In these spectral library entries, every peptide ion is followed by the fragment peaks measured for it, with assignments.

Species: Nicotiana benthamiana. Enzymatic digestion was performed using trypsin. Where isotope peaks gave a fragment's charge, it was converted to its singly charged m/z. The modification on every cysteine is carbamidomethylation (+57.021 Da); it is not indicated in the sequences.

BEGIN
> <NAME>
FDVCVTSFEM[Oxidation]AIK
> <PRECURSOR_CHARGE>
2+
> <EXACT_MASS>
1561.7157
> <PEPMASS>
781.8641
mz | Height (%) | Ion
102.055 | 6 | immonium E
110.071 | 7 | 
117.102 | 6 | 
120.081 | 38 | immonium F
129.102 | 13 | y1-H2O
130.086 | 8 | y1-NH3
133.043 | 11 | immonium C(cam)
136.076 | 18 | 
147.113 | 16 | y1
159.092 | 6 | 
169.133 | 15 | 
175.119 | 11 | 
185.165 | 6 | 
189.087 | 5 | TS internal
197.128 | 17 | 
199.180 | 10 | 
213.160 | 8 | 
217.082 | 6 | 
217.097 | 5 | 
227.175 | 6 | 
232.111 | 16 | VC-CO internal
233.165 | 8 | 
235.108 | 14 | a2
244.165 | 11 | 
260.106 | 25 | VC internal
261.160 | 6 | 
263.103 | 55 | b2
268.165 | 7 | 
284.124 | 5 | 
362.171 | 23 | b3
375.202 | 7 | 
379.198 | 6 | 
431.192 | 21 | 
461.249 | 6 | 
478.266 | 6 | y4
494.206 | 5 | a4
522.201 | 18 | b4
541.334 | 18 | 
592.276 | 6 | y10-H2O^2
607.311 | 6 | y5
621.269 | 5 | b5
717.349 | 7 | 
754.382 | 13 | y6
777.413 | 9 | y7-CH4SO
791.362 | 6 | 
841.411 | 32 | y7
868.552 | 6 | 
878.463 | 39 | y8-CH4SO
921.449 | 5 | 
923.445 | 5 | 
942.459 | 100 | y8
977.425 | 16 | 
977.535 | 16 | y9-CH4SO
1019.595 | 10 | 
1041.528 | 50 | y9
1076.507 | 8 | 
1088.492 | 7 | 
1132.679 | 10 | 
1137.560 | 22 | y10-CH4SO
1201.558 | 50 | y10
1227.648 | 15 | 
1300.625 | 8 | y11
1328.795 | 53 | 
1464.780 | 6 | 
END
Confidence: 0.99

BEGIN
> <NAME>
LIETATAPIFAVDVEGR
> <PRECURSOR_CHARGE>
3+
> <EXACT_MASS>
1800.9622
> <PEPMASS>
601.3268
mz | Height (%) | Ion
101.071 | 13 | 
102.055 | 10 | immonium E
110.071 | 20 | 
112.112 | 6 | 
114.091 | 14 | 
115.087 | 6 | 
120.081 | 100 | immonium F
123.080 | 5 | 
128.107 | 23 | 
129.102 | 43 | 
130.086 | 11 | 
136.076 | 40 | 
141.102 | 5 | 
143.118 | 10 | 
147.113 | 20 | 
159.092 | 6 | 
162.092 | 6 | 
169.134 | 6 | 
171.113 | 9 | 
173.128 | 14 | 
175.119 | 22 | y1
183.149 | 17 | 
185.092 | 5 | 
185.165 | 8 | 
197.128 | 5 | 
199.180 | 33 | a2
201.123 | 14 | 
211.144 | 11 | 
213.160 | 6 | 
215.103 | 5 | 
215.139 | 15 | 
225.124 | 5 | 
227.175 | 29 | b2
232.140 | 6 | y2
242.150 | 5 | 
243.097 | 5 | 
243.134 | 9 | 
251.151 | 7 | 
255.170 | 13 | 
260.197 | 8 | 
275.175 | 7 | 
276.134 | 5 | 
287.174 | 5 | 
294.181 | 8 | 
303.171 | 6 | 
361.182 | 5 | y3
363.216 | 9 | 
384.214 | 7 | 
407.265 | 7 | 
460.251 | 17 | y4
575.278 | 28 | y5
674.346 | 25 | y6
682.377 | 9 | b7-H2O
684.900 | 7 | 
704.358 | 17 | 
709.428 | 49 | 
745.382 | 24 | y7
817.439 | 20 | 
822.393 | 5 | 
892.451 | 23 | y8
925.585 | 6 | 
946.487 | 26 | 
1102.593 | 11 | y10
1201.694 | 70 | 
END
Confidence: 0.99